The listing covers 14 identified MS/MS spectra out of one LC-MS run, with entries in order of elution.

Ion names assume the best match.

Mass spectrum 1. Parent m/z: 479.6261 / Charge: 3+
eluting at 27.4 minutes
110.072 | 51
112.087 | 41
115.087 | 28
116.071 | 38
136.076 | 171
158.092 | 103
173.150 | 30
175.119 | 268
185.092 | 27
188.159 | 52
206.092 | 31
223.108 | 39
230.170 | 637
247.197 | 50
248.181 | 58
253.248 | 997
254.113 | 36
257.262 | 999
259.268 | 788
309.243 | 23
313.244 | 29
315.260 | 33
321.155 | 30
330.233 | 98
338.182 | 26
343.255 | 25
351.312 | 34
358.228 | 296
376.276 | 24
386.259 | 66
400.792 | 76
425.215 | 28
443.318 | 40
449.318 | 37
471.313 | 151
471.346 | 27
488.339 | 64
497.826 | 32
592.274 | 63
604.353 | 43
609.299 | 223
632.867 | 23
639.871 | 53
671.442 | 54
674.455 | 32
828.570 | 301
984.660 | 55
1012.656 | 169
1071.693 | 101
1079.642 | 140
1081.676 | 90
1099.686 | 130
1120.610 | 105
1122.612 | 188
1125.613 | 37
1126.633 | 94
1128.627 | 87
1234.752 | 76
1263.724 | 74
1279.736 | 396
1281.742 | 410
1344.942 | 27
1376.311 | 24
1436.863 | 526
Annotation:
m/z 175.119: y1 +R
m/z 338.182: y2 +Y
m/z 425.215: y3 +S
m/z 609.299: y5 +PS
m/z 1079.642: y7 +IK(+229.16)
m/z 358.228: b1 +(+229.16)-Q
m/z 471.313: b2 +I
m/z 828.570: b3 +K(+229.16)
m/z 1012.656: b5 +PS
m/z 1099.686: b6 +S
m/z 158.092: y1-NH3
m/z 321.155: y2-NH3
m/z 592.274: y5-NH3
m/z 497.826: b5-H2O^2
m/z 1081.676: b6-H2O
m/z 330.233: a1
m/z 443.318: a2
m/z 984.660: a5
m/z 1071.693: a6
m/z 1436.863: precursor
m/z 112.087: imm R-NH3
m/z 136.076: imm Y
m/z 230.170: intact tag
Rank 1: (+229.16)-QIK(+229.16)PSSYR
Estimated probability: 0.99
Theoretical neutral mass: 1435.8553 Da; From protein: UBX domain-containing protein (KIW84_042067, A0A9D5AS47); Residues: 541-548

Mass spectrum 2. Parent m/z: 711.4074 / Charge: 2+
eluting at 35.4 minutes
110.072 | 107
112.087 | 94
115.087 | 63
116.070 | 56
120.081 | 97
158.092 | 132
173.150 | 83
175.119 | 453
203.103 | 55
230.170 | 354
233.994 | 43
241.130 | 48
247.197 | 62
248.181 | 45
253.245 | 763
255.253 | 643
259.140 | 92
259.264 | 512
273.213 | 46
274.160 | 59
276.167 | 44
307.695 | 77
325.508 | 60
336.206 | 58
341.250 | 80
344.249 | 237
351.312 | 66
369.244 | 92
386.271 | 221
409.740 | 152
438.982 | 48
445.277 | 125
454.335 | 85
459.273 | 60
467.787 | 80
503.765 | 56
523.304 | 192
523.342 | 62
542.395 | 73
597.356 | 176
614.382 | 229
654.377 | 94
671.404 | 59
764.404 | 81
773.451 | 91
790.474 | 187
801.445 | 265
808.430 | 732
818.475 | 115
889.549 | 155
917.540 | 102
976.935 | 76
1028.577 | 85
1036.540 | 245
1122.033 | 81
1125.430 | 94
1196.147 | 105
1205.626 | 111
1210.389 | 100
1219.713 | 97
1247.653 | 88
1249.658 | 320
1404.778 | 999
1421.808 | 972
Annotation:
m/z 175.119: y1 +R
m/z 276.167: y2 +T
m/z 808.430: y7
m/z 1036.540: y9 +ID
m/z 386.271: b1 +(+229.16)-R
m/z 614.382: b3 +ID
m/z 671.404: b4 +G
m/z 818.475: b5 +F
m/z 409.740: b5^2
m/z 917.540: b6 +V
m/z 459.273: b6^2
m/z 523.304: b7^2 +Q
m/z 158.092: y1-NH3
m/z 259.140: y2-NH3
m/z 597.356: b3-NH3
m/z 654.377: b4-NH3
m/z 801.445: b5-NH3
m/z 1028.577: b7-NH3
m/z 790.474: a5
m/z 889.549: a6
m/z 1421.808: precursor
m/z 112.087: imm R-NH3
m/z 120.081: imm F
m/z 230.170: intact tag
Rank 1: (+229.16)-RIDGFVQTTR
Estimated probability: 0.99
Theoretical neutral mass: 1420.7990 Da; From protein: Thioredoxin-like protein cxxs1 (KIW84_015597, A0A9D5H0M8); Residues: 113-122

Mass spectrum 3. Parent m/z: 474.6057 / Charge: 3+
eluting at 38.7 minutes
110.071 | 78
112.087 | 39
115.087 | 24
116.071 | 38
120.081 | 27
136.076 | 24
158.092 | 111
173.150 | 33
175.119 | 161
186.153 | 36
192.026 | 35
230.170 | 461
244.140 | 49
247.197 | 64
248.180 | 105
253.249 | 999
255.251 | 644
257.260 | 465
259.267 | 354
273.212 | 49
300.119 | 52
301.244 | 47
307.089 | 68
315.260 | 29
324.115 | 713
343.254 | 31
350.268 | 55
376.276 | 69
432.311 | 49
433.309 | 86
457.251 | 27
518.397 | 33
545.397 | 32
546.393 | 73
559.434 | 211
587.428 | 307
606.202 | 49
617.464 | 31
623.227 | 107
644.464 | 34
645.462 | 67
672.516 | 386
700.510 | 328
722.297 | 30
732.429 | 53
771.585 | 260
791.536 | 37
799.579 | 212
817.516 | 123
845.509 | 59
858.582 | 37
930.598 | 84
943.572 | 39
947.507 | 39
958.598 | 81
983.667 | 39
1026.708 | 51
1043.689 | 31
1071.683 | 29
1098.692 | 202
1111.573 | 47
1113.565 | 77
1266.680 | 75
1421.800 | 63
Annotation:
m/z 175.119: y1 +R
m/z 324.115: y2 +C[+45.9877]
m/z 623.227: y5 +PSD
m/z 722.297: y6 +V
m/z 587.428: b1 +[+229.1629]-K[+229.1629]
m/z 700.510: b2 +I
m/z 799.579: b3 +V
m/z 983.667: b5 +PS
m/z 1098.692: b6 +D
m/z 158.092: y1-NH3
m/z 307.089: y2-NH3
m/z 606.202: y5-NH3
m/z 559.434: a1
m/z 672.516: a2
m/z 771.585: a3
m/z 1421.800: precursor
m/z 300.119: internal PSD
m/z 112.087: imm R-NH3
m/z 230.170: intact tag
Rank 1: [+229.1629]-K[+229.1629]IVPSDC[+45.9877]R
Estimated probability: 0.90
From protein: 60S ribosomal protein L8-3 (KIW84_033644, A0A9D4XWB9); Residues: 156-163

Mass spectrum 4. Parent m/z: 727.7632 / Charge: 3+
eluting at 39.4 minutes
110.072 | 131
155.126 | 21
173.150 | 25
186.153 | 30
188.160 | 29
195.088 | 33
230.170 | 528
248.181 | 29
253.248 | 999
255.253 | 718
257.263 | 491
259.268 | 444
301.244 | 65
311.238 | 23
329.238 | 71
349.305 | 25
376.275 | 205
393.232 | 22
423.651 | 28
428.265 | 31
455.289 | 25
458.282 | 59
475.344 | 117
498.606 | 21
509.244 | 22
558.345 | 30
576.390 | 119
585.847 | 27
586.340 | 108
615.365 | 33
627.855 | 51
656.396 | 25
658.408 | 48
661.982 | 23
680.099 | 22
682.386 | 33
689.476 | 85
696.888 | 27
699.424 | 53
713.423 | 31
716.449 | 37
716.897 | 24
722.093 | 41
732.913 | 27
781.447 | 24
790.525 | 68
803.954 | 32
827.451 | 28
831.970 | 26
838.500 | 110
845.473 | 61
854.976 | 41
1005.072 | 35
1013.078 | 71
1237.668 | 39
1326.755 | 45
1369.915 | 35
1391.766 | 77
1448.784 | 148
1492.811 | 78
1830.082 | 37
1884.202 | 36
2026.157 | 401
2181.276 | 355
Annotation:
m/z 376.275: y1 +K(+229.16)
m/z 475.344: y2 +V
m/z 576.390: y3 +T
m/z 689.476: y4 +L
m/z 790.525: y5 +T
m/z 615.365: y10^2
m/z 1326.755: y11 +P
m/z 329.238: b1 +(+229.16)-V
m/z 458.282: b2 +E
m/z 586.340: b3 +Q
m/z 699.424: b4 +L
m/z 428.265: b5^2 +R
m/z 627.855: b10^2
m/z 1391.766: b11 +H
m/z 1492.811: b12 +T
m/z 455.289: y6-H2O^2
m/z 838.500: b5-NH3
m/z 1237.668: b10-NH3
m/z 301.244: a1
m/z 558.345: a3
m/z 722.093: precursor-NH3^3
m/z 2181.276: precursor
m/z 110.072: imm H
m/z 230.170: intact tag
Rank 1: (+229.16)-VEQLRPGTSGHTLTVK(+229.16)
Estimated probability: 0.99
Theoretical neutral mass: 2180.2683 Da; From protein: Single-stranded DNA binding protein Ssb-like OB fold domain-containing protein (KIW84_043703, A0A9D4XED1); Residues: 16-31

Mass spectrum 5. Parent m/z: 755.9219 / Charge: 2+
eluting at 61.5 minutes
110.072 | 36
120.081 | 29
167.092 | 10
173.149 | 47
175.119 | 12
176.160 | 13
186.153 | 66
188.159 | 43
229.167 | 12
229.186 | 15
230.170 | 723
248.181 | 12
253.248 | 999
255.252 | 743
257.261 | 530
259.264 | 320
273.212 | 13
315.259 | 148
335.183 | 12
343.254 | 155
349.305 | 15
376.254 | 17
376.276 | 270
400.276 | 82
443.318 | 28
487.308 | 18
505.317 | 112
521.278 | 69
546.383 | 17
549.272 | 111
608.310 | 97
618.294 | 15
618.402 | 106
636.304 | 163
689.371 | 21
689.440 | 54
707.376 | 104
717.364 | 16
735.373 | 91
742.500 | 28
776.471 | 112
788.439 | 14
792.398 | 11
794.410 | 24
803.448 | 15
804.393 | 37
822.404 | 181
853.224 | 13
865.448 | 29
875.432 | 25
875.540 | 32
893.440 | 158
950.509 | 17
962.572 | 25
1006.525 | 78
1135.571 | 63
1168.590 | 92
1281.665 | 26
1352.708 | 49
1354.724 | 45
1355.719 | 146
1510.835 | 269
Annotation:
m/z 376.276: y1 +K[+229.1629]
m/z 505.317: y2 +E
m/z 618.402: y3 +L
m/z 689.440: y4 +A
m/z 776.471: y5 +S
m/z 875.540: y6 +V
m/z 962.572: y7 +S
m/z 1168.590: y9 +GC[+45.9877]
m/z 343.254: b1 +[+229.1629]-L
m/z 400.276: b2 +G
m/z 549.272: b3 +C[+45.9877]
m/z 636.304: b4 +S
m/z 735.373: b5 +V
m/z 822.404: b6 +S
m/z 893.440: b7 +A
m/z 1006.525: b8 +L
m/z 1135.571: b9 +E
m/z 487.308: y2-H2O
m/z 618.294: b4-H2O
m/z 717.364: b5-H2O
m/z 804.393: b6-H2O
m/z 875.432: b7-H2O
m/z 315.259: a1
m/z 521.278: a3
m/z 608.310: a4
m/z 707.376: a5
m/z 794.410: a6
m/z 865.448: a7
m/z 1510.835: precursor
m/z 230.170: intact tag
Rank 1: [+229.1629]-LGC[+45.9877]SVSALEK[+229.1629]
Estimated probability: 0.90
From protein: Poly [ADP-ribose] polymerase (KIW84_074439, A0A9D4VTX5); Residues: 587-596

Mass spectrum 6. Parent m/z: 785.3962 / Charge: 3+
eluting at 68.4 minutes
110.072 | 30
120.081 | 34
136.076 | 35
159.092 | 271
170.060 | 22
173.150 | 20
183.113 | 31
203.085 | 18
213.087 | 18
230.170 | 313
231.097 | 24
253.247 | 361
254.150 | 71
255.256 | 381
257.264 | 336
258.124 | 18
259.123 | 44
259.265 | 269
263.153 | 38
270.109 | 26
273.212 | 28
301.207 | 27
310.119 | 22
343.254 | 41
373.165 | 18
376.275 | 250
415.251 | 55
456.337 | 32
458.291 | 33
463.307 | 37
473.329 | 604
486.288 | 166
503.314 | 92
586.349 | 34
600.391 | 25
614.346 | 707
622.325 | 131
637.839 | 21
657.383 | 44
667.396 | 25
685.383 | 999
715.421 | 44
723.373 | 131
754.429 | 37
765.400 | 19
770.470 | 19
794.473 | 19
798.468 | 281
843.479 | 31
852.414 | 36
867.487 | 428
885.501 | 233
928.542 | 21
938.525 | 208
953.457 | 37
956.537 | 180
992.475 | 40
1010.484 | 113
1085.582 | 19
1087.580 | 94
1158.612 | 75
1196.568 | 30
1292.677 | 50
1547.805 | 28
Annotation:
m/z 376.275: y1 +K[+229.1629]
m/z 473.329: y2 +P
m/z 622.325: y3 +C[+45.9877]
m/z 723.373: y4 +T
m/z 852.414: y5 +E
m/z 953.457: y6 +T
m/z 1010.484: y7 +G
m/z 1196.568: y8 +W
m/z 301.207: b1 +[+229.1629]-A
m/z 415.251: b3 +GG
m/z 486.288: b4 +A
m/z 614.346: b5 +Q
m/z 685.383: b6 +A
m/z 798.468: b7 +I
m/z 885.501: b8 +S
m/z 956.537: b9 +A
m/z 1087.580: b10 +M
m/z 1158.612: b11 +A
m/z 992.475: y7-H2O
m/z 867.487: b8-H2O
m/z 938.525: b9-H2O
m/z 273.212: a1
m/z 458.291: a4
m/z 586.349: a5
m/z 657.383: a6
m/z 770.470: a7
m/z 928.542: a9
m/z 203.085: internal AM
m/z 213.087: internal TE-H2O
m/z 231.097: internal TE
m/z 258.124: internal AW
m/z 159.092: imm W
m/z 230.170: intact tag
Rank 1: [+229.1629]-AGGAQAISAMAWGTETC[+45.9877]PK[+229.1629]
Estimated probability: 0.90
From protein: Histidinol dehydrogenase, chloroplastic (KIW84_014580, A0A9D5BNL5); Residues: 228-246

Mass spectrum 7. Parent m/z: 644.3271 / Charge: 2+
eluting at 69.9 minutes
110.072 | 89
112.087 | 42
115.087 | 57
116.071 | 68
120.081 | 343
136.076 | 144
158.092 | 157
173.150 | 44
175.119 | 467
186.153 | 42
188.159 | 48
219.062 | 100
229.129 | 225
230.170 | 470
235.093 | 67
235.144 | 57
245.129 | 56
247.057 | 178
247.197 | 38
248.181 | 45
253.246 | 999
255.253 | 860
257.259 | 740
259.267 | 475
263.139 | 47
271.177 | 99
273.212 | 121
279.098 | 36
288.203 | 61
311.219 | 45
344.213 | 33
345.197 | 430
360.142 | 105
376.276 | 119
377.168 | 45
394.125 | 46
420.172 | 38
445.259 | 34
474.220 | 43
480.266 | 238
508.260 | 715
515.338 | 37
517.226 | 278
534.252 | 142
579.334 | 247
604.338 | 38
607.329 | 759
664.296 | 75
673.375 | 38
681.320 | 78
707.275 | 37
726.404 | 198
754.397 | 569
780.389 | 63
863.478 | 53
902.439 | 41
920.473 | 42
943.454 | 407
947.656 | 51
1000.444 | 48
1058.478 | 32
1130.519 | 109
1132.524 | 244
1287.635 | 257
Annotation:
m/z 175.119: y1 +R
m/z 288.203: y2 +L
m/z 534.252: y4 +PC[+45.9877]
m/z 681.320: y5 +F
m/z 780.389: y6 +V
m/z 943.454: y7 +Y
m/z 345.197: b1 +[+229.1629]-D
m/z 508.260: b2 +Y
m/z 607.329: b3 +V
m/z 754.397: b4 +F
m/z 1000.444: b6 +PC[+45.9877]
m/z 158.092: y1-NH3
m/z 271.177: y2-NH3
m/z 420.172: y3-NH3
m/z 517.226: y4-NH3
m/z 664.296: y5-NH3
m/z 480.266: a2
m/z 579.334: a3
m/z 726.404: a4
m/z 1287.635: precursor
m/z 219.062: internal PC[+45.9877]-CO
m/z 235.144: internal YV-CO
m/z 245.129: internal FP
m/z 247.057: internal PC[+45.9877]
m/z 263.139: internal YV
m/z 360.142: internal PC[+45.9877]L
m/z 394.125: internal FPC[+45.9877]
m/z 112.087: imm R-NH3
m/z 120.081: imm F
m/z 136.076: imm Y
m/z 230.170: intact tag
Rank 1: [+229.1629]-DYVFPC[+45.9877]LR
Estimated probability: 0.90

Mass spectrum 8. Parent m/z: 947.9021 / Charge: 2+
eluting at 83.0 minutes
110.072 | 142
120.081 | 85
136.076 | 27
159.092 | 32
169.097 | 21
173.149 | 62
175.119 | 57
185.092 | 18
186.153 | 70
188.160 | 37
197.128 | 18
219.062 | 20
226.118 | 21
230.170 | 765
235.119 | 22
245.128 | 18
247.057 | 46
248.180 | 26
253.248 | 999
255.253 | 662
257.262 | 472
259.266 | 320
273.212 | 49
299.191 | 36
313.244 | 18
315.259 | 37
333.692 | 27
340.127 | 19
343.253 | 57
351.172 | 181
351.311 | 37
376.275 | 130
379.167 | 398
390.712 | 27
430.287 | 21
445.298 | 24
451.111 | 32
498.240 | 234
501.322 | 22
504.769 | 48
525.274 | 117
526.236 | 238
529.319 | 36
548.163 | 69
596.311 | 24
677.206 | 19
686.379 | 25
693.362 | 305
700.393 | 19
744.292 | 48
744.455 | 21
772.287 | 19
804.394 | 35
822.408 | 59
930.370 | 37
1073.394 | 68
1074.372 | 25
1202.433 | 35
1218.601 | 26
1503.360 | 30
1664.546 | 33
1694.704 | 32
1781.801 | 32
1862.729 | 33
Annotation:
m/z 376.275: y1 +K[+229.1629]
m/z 525.274: y2 +C[+45.9877]
m/z 596.311: y3 +A
m/z 693.362: y4 +P
m/z 822.408: y5 +E
m/z 379.167: b1 +[+229.1629]-C[+45.9877]
m/z 526.236: b2 +F
m/z 772.287: b4 +PC[+45.9877]
m/z 1073.394: b6 +WD
m/z 1202.433: b7 +E
m/z 804.394: y5-H2O
m/z 351.172: a1
m/z 498.240: a2
m/z 744.292: a4
m/z 451.111: internal C[+45.9877]WD
m/z 548.163: internal PC[+45.9877]WD
m/z 677.206: internal PC[+45.9877]WDE
m/z 120.081: imm F
m/z 159.092: imm W
m/z 230.170: intact tag
Rank 1: [+229.1629]-C[+45.9877]FPC[+45.9877]WDEPAC[+45.9877]K[+229.1629]
Estimated probability: 0.90

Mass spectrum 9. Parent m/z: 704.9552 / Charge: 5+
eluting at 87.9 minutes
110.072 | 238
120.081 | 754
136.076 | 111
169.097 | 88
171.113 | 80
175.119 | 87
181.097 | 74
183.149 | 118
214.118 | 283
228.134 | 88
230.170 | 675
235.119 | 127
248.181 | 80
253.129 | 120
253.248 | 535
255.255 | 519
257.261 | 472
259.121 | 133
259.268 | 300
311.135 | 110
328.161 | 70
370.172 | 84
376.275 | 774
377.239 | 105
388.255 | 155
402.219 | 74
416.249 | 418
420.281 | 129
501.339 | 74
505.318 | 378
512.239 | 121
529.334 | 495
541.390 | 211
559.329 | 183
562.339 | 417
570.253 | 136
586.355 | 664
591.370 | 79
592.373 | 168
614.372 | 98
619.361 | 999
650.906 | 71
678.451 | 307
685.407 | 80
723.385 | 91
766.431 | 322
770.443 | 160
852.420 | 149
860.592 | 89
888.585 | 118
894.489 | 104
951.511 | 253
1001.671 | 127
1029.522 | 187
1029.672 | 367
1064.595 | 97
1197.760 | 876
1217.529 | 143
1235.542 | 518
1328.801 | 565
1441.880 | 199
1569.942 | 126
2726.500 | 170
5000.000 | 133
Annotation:
m/z 376.275: y1 +K[+229.1629]
m/z 505.318: y2 +E
m/z 562.339: y3 +G
m/z 619.361: y4 +G
m/z 766.431: y5 +F
m/z 894.489: y7 +GA
m/z 951.511: y8 +G
m/z 1064.595: y9 +I
m/z 416.249: b1 +[+229.1629]-W
m/z 529.334: b2 +I
m/z 586.355: b3 +G
m/z 770.443: b5 +PS
m/z 1029.522: b8 +GSD
m/z 1235.542: b10 +C[+45.9877]G
m/z 1217.529: b10-H2O
m/z 388.255: a1
m/z 501.339: a2
m/z 171.113: internal IG
m/z 214.118: internal VN
m/z 228.134: internal NI
m/z 328.161: internal NVN
m/z 370.172: internal PTNG
m/z 570.253: internal PTNGAE
m/z 120.081: imm F
m/z 230.170: intact tag
Rank 1: [+229.1629]-WIGPSGSDC[+45.9877]GIVNVNIPTNGAEIGGAFGGEK[+229.1629]
Estimated probability: 0.90
Another precursor seems to contribute: (+229.16)-VVLHPIVSPPSEFDHEK(+229.16)GDALYAMELALSLEK(+229.16), charge 6, m/z 704.56; its peaks: b3 541.390, b4 678.451, b6 888.585, b21 2726.500

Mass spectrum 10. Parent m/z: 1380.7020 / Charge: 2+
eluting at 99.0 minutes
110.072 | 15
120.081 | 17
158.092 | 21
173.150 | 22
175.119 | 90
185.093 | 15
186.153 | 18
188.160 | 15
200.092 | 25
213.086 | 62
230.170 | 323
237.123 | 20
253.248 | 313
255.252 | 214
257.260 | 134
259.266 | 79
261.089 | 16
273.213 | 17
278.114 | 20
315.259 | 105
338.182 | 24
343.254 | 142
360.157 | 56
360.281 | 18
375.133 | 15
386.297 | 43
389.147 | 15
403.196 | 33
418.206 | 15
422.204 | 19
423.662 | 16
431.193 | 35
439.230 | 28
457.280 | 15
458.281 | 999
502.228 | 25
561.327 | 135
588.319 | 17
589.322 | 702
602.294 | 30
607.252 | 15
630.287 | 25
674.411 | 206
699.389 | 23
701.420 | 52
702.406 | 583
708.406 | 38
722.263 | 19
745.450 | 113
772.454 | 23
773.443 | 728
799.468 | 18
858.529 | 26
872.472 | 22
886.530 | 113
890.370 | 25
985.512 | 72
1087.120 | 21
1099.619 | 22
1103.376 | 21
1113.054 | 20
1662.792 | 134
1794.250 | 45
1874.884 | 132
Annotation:
m/z 175.119: y1 +R
m/z 338.182: y2 +Y
m/z 439.230: y3 +T
m/z 708.406: y6 +GLV
m/z 985.512: y8 +NY
m/z 1662.792: y15
m/z 1874.884: y17 +PD
m/z 343.254: b1 +(+229.16)-L
m/z 458.281: b2 +D
m/z 589.322: b3 +M
m/z 702.406: b4 +I
m/z 773.443: b5 +A
m/z 886.530: b6 +I
m/z 158.092: y1-NH3
m/z 422.204: y3-NH3
m/z 315.259: a1
m/z 561.327: a3
m/z 674.411: a4
m/z 745.450: a5
m/z 858.529: a6
m/z 185.093: internal PD-CO
m/z 213.086: internal PD
m/z 261.089: internal ME
m/z 278.114: internal NY
m/z 360.157: internal DMI
m/z 375.133: internal MEN
m/z 389.147: internal GAME
m/z 431.193: internal DMIA
m/z 502.228: internal PDFAA
m/z 120.081: imm F
m/z 230.170: intact tag
Rank 1: (+229.16)-LDMIAIPDFAAGAMENYGLVTYR
Estimated probability: 0.99
Theoretical neutral mass: 2759.3865 Da; From protein: Aminopeptidase (KIW84_051242, A0A9D4WJM1); Residues: 312-334

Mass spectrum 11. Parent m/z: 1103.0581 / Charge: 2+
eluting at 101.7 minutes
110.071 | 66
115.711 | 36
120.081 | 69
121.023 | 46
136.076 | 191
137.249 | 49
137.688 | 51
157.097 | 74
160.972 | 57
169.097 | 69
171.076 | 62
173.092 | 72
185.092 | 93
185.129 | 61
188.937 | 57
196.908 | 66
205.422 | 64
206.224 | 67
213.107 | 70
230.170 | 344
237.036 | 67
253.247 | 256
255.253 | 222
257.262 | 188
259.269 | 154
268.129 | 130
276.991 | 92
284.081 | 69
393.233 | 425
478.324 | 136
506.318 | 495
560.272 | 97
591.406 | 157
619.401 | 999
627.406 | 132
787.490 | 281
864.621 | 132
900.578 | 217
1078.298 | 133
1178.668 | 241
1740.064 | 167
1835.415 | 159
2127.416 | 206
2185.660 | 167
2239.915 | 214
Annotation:
m/z 393.233: b1 +[+229.1629]-Y
m/z 506.318: b2 +L
m/z 619.401: b3 +L
m/z 787.490: b5 +PA
m/z 900.578: b6 +L
m/z 1178.668: b8 +YD
m/z 478.324: a2
m/z 591.406: a3
m/z 157.097: internal PS-CO
m/z 169.097: internal PA
m/z 185.092: internal PS
m/z 185.129: internal AL
m/z 237.036: internal SC[+45.9877]
m/z 560.272: internal PALYD
m/z 136.076: imm Y
m/z 230.170: intact tag
Rank 1: [+229.1629]-YLLPALYDPSTSSC[+45.9877]STLV
Estimated probability: 0.90
From protein: Protein PHOSPHATE-INDUCED 1 (KIW84_054036, A0A9D4WUB6); Residues: 300-317

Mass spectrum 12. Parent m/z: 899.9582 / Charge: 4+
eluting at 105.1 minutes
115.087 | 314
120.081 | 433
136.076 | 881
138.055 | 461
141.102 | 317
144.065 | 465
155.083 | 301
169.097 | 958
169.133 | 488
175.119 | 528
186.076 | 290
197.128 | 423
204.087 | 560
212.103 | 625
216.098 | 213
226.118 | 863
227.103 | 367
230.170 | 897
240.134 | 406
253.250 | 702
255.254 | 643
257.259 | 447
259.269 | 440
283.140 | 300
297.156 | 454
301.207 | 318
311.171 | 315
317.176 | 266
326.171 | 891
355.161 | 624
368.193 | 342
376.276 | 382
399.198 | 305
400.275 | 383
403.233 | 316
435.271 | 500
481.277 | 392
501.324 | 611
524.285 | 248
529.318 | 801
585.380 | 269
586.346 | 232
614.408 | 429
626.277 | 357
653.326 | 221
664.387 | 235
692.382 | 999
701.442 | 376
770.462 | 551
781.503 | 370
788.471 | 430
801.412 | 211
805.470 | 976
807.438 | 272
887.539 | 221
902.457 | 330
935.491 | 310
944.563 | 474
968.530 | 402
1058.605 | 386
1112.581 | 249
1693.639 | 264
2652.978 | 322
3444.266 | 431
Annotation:
m/z 175.119: y1 +R
m/z 403.233: y3 +VE
m/z 501.324: b3 +[+229.1629]-TGL
m/z 614.408: b4 +I
m/z 701.442: b5 +S
m/z 788.471: b6 +S
m/z 887.539: b7 +V
m/z 944.563: b8 +G
m/z 1058.605: b9 +N
m/z 801.412: y7-CH4SO
m/z 902.457: y8-CH4SO
m/z 770.462: b6-H2O
m/z 230.170: intact tag
Rank 1: [+229.1629]-TGLISSVGNLC[+45.9877]APVEEWTVGGTALTSLM[+15.9949]DVER
Estimated probability: 0.90

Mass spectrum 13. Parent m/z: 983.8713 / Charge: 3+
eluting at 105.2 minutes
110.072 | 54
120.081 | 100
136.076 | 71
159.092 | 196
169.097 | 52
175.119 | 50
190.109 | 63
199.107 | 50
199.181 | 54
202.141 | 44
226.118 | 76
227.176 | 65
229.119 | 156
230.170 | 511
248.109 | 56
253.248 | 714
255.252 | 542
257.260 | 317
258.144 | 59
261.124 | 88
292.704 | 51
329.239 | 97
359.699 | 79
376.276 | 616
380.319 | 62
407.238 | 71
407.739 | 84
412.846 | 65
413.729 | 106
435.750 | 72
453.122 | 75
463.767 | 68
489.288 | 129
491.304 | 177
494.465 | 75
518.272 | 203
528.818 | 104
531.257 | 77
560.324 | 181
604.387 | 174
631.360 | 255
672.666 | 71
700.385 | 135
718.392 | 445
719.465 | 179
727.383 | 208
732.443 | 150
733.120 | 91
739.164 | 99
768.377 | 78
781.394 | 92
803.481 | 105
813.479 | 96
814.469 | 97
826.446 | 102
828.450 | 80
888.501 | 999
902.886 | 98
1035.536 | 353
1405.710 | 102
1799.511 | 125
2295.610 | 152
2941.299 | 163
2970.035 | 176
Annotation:
m/z 376.276: y1 +K(+229.16)
m/z 491.304: y2 +D
m/z 604.387: y3 +L
m/z 732.443: y4 +Q
m/z 803.481: y5 +A
m/z 489.288: b3 +(+229.16)-TSA
m/z 560.324: b4 +A
m/z 631.360: b5 +A
m/z 718.392: b6 +S
m/z 888.501: b8 +LG
m/z 1035.536: b9 +M(+15.99)
m/z 700.385: b6-H2O
m/z 258.144: internal SLG
m/z 159.092: imm W
m/z 230.170: intact tag
Rank 1: (+229.16)-TSAAASLGM(+15.99)ILLWDVDSGLAQLDK(+229.16)
Estimated probability: 0.90
Theoretical neutral mass: 2948.5935 Da; From protein: 26S proteasome non-ATPase regulatory subunit 2 homolog (KIW84_073756, A0A9D4VQC8); Residues: 408-431

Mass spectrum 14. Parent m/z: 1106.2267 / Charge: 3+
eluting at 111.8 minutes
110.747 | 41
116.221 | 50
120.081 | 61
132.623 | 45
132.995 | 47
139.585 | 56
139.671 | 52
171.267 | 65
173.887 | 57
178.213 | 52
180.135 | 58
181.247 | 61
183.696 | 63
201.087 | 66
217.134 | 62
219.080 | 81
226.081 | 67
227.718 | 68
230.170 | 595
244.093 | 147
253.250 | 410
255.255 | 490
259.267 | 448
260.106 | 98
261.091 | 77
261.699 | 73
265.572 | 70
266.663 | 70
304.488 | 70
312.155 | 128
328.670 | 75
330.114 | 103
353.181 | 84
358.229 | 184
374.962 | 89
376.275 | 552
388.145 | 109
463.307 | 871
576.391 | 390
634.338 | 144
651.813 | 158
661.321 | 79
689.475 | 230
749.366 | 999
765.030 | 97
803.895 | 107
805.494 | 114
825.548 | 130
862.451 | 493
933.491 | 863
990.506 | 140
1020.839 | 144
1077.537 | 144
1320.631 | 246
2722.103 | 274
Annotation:
m/z 376.275: y1 +K(+229.16)
m/z 463.307: y2 +S
m/z 576.391: y3 +L
m/z 689.475: y4 +L
m/z 358.229: b1 +(+229.16)-Q
m/z 634.338: b3 +FE
m/z 749.366: b4 +D
m/z 862.451: b5 +L
m/z 933.491: b6 +A
m/z 990.506: b7 +G
m/z 1077.537: b8 +S
m/z 1320.631: b10 +QD
m/z 244.093: internal QD
m/z 260.106: internal MQ
m/z 261.091: internal ME
m/z 388.145: internal GSQD
m/z 120.081: imm F
m/z 230.170: intact tag
Rank 1: (+229.16)-QFEDLAGSQDMESIVETMMQQLLSK(+229.16)
Estimated probability: 0.99
Theoretical neutral mass: 3315.6442 Da; From protein: Uncharacterized protein (KIW84_042216, A0A9D5ASS7); Residues: 119-143

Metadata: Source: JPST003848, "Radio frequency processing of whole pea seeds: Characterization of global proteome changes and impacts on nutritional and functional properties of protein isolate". Taxon: Lathyrus oleraceus subsp. oleraceus. The sample: material: seed protein isolate. Protein cleavage by trypsin. Note that the instrument was Q Exactive.